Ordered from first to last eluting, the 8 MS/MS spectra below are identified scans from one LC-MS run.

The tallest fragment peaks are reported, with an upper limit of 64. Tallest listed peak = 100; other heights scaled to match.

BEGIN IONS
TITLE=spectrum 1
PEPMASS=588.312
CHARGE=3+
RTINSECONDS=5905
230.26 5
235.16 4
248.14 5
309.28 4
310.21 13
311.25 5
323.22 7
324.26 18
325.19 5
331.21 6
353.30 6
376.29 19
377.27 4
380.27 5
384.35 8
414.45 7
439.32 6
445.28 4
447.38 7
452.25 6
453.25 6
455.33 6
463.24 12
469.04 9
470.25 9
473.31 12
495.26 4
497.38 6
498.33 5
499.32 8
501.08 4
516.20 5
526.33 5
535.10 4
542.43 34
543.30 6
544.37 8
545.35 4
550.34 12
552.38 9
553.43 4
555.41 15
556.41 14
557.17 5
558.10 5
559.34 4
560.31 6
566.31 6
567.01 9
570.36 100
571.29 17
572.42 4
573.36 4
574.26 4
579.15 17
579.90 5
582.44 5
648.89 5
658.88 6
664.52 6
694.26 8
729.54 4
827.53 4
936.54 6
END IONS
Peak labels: y1 +K[TMT6plex] = 376.29 | y2 +A = 447.38 | y5 +YGC[Carbamidomethyl] = 827.53 | y8++ +SGI = 542.43 | b1 +[TMT6plex]-T = 331.21 | b3 +GQ = 516.20 | b7 = 936.54 | b7++ = 469.04 | b8++ +Y = 550.34 | b9++ +G = 579.15 | b11++ +C[Carbamidomethyl]A = 694.26 | y1 isotope = 377.27
Top candidate: [TMT6plex]-TGQYSGIYGC[Carbamidomethyl]AK[TMT6plex] (0.99)

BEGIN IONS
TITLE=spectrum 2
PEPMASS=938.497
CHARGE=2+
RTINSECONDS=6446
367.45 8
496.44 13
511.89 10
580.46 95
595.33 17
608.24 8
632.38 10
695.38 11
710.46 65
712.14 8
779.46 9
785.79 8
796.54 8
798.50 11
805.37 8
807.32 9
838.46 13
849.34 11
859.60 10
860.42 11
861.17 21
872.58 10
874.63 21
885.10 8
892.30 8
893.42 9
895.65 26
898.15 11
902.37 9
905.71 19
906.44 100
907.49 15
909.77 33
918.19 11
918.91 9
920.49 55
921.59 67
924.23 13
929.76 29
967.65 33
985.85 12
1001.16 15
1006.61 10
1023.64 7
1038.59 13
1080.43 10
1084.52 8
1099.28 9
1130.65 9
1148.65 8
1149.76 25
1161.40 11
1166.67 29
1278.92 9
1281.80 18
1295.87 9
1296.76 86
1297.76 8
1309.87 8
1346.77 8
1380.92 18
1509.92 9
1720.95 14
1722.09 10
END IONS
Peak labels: y3 +GFK[TMT6plex] = 580.46 | y4 +D = 695.38 | y5 +T = 796.54 | y6 +L = 909.77 | y7 +E = 1038.59 | y8 +Q = 1166.67 | y9 +D = 1281.80 | y10 +V = 1380.92 | y11 +E = 1509.92 | b1 +[TMT6plex]-H = 367.45 | b2 +E = 496.44 | b3 +V = 595.33 | b4 +D = 710.46 | b5 +Q = 838.46 | b6 +E = 967.65 | b9 +LTD = 1296.76 | y5-NH3 = 779.46 | y8-H2O = 1148.65 | y8-NH3 = 1149.76 | parent-H2O++ = 929.76 | b9 isotope = 1297.76
Top candidate: [TMT6plex]-HEVDQELTDGFK[TMT6plex] (0.99)

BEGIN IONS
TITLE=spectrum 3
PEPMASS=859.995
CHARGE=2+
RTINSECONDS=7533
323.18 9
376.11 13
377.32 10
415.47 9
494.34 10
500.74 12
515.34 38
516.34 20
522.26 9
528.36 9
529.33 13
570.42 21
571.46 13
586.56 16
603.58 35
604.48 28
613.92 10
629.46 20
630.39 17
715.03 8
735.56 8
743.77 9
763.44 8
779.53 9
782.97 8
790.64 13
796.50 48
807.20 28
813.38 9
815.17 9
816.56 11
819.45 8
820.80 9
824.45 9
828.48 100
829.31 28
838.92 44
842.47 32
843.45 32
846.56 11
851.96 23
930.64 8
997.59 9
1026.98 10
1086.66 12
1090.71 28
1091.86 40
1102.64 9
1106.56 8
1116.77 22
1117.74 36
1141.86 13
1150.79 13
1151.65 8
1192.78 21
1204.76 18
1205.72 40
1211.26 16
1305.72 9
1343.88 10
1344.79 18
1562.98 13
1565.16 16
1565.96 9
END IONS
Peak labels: y3 +QVK[TMT6plex] = 603.58 | y6 +GAD = 846.56 | y8 +PF = 1090.71 | b2 +[TMT6plex]-AN = 415.47 | b3 +I = 528.36 | b4 +T = 629.46 | b7 +PFG = 930.64 | b9 +AD = 1116.77 | b11 +QV = 1343.88 | y3-NH3 = 586.56
Top candidate: [TMT6plex]-ANITPFGADQVK[TMT6plex] (0.99)

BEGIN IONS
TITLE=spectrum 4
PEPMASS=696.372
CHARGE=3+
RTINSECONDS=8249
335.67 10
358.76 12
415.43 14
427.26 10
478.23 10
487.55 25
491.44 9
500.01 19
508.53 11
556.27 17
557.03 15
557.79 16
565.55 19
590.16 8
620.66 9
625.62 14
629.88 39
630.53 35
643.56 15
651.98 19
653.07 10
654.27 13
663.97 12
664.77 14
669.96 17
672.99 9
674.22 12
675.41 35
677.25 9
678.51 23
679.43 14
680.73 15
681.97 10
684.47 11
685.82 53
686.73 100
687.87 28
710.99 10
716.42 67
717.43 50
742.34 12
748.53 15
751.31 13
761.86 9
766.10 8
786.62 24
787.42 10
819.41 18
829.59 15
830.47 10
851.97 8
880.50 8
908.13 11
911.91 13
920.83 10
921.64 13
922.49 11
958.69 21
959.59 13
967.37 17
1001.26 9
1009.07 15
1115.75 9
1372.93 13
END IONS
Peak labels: y4 = 491.44 | y6 +PQ = 716.42 | y7 +L = 829.59 | y7++ = 415.43 | y8 +E = 958.69 | b5 = 786.62 | b8++ +ETL = 565.55 | b9++ +E = 629.88 | b10++ +L = 686.73 | y7 isotope = 830.47 | y8 isotope = 959.59
Top candidate: [TMT6plex]-DTVQLETLELPQGC[Carbamidomethyl]VR (0.90)

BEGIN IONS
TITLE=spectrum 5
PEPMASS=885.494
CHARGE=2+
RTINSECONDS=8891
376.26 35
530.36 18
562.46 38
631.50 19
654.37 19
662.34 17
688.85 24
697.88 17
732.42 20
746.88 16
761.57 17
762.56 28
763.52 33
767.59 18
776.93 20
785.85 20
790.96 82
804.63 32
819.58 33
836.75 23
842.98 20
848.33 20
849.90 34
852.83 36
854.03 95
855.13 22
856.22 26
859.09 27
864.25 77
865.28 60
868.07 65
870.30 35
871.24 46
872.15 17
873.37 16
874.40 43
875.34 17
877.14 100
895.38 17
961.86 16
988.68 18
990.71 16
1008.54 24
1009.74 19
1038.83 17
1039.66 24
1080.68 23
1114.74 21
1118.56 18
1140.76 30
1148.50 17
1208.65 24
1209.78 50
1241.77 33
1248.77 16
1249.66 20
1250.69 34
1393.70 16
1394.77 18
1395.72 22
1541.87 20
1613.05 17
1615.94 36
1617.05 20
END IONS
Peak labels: y2 +WK[TMT6plex] = 562.46 | y4 +AE = 762.56 | y6 +YI = 1038.83 | b5 = 631.50 | b6 +T = 732.42 | b7 +Y = 895.38 | b8 +I = 1008.54 | b10 +AE = 1208.65 | b11 +W = 1394.77 | b8-H2O = 990.71 | y1 or a2 = 376.26 | b8 isotope = 1009.74
Top candidate: [TMT6plex]-SSGGLTYIAEWK[TMT6plex] (0.90)

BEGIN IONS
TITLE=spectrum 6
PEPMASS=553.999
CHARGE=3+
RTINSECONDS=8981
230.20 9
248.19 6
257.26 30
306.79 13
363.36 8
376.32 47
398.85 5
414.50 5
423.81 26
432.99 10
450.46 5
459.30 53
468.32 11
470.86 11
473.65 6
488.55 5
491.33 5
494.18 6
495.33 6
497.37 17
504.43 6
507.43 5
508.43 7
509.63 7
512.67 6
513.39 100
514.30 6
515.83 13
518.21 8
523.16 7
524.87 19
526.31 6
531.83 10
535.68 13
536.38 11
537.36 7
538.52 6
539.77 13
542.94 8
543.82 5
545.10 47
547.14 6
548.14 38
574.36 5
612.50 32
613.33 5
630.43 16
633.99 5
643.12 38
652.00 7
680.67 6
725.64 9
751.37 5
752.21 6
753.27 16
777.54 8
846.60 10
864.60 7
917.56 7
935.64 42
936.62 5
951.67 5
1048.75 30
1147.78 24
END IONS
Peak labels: y1 +K[TMT6plex] = 376.32 | y2 +H = 513.39 | y2++ = 257.26 | y3 +V = 612.50 | y3++ = 306.79 | y4 +L = 725.64 | y4++ = 363.36 | y5++ +A = 398.85 | y10++ = 680.67 | b2 +[TMT6plex]-AL = 414.50 | b4 +SE = 630.43 | b5 +F = 777.54 | b6 +S = 864.60 | b6++ = 432.99 | b7 +A = 935.64 | b7++ = 468.32 | b8 +L = 1048.75 | b8++ = 524.87 | b9 +V = 1147.78 | b10++ +H = 643.12 | b6-H2O = 846.60 | b6-H2O++ = 423.81 | b7-H2O = 917.56 | b7-H2O++ = 459.30 | y7++ or b8-H2O++ = 515.83 | parent-H2O+++ = 548.14 | y2 isotope = 514.30 | y3 isotope = 613.33 | b7 isotope = 936.62
Top candidate: [TMT6plex]-ALSEFSALVHK[TMT6plex] (0.99)

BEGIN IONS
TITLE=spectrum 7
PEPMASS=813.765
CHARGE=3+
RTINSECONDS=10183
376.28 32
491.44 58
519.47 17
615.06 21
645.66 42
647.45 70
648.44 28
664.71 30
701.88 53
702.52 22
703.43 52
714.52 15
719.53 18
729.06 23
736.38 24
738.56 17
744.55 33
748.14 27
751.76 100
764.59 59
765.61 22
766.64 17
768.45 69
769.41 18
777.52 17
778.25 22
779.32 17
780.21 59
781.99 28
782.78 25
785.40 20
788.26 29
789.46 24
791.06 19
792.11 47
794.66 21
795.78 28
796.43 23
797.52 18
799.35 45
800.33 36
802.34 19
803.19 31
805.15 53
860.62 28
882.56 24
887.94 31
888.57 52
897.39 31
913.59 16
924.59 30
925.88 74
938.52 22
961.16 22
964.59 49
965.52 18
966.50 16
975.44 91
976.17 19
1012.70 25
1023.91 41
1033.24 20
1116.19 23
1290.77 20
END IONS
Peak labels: y1 +K[TMT6plex] = 376.28 | y2 +D = 491.44 | y4 +GV = 647.45 | y5 +F = 794.66 | y7 +GS = 938.52 | y8++ +V = 519.47 | y12++ = 738.56 | b5 = 744.55 | b7 +GY = 964.59 | b10++ +PDL = 645.66 | b11++ +I = 701.88 | b12++ +V = 751.76 | b13++ +G = 780.21 | b15++ +SF = 897.39 | b16++ +G = 925.88 | b17++ +V = 975.44 | y5-NH3 = 777.52 | b18-H2O++ = 1023.91 | y4 isotope = 648.44 | b7 isotope = 965.52
Top candidate: [TMT6plex]-DLDGNGYPDLIVGSFGVDK[TMT6plex] (0.90)

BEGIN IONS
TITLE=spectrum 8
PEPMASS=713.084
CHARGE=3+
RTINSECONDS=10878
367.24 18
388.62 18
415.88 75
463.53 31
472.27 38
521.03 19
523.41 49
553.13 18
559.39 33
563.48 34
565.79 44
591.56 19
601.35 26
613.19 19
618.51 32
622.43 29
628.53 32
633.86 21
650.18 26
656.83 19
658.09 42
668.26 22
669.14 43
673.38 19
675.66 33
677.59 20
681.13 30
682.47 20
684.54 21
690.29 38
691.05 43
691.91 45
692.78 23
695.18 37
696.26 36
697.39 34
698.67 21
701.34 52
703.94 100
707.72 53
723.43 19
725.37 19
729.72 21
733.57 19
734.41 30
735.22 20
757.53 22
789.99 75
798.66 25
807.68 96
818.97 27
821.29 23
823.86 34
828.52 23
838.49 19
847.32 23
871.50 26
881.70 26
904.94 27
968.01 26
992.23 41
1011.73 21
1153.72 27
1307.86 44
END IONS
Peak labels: y2 +FK[TMT6plex] = 523.41 | y4 +SF = 757.53 | y5 +N = 871.50 | y9 = 1307.86 | b5++ = 415.88 | b6++ +L = 472.27 | b7++ +P = 521.03 | b8 +I = 1153.72 | b9++ +I = 633.86 | b10++ +N = 691.05 | b11++ +S = 734.41 | b13++ +FF = 881.70 | b11-H2O++ = 725.37
Top candidate: [TMT6plex]-SIREDLPIINSFFK[TMT6plex] (0.99)

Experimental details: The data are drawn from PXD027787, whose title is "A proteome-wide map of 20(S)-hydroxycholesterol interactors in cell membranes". Organism: Mus musculus. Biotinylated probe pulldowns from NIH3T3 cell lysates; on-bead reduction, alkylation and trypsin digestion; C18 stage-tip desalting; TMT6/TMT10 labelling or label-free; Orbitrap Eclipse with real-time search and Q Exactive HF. The sample: strain: NIH3T3; material: cell lysate; extract: biotinylated 20(S)-hydroxycholesterol probe pulldown; method: TMT10plex labelling, real-time search. Protease: trypsin. The data were collected using CID fragmentation. Fragment tolerance: 0.5 m/z.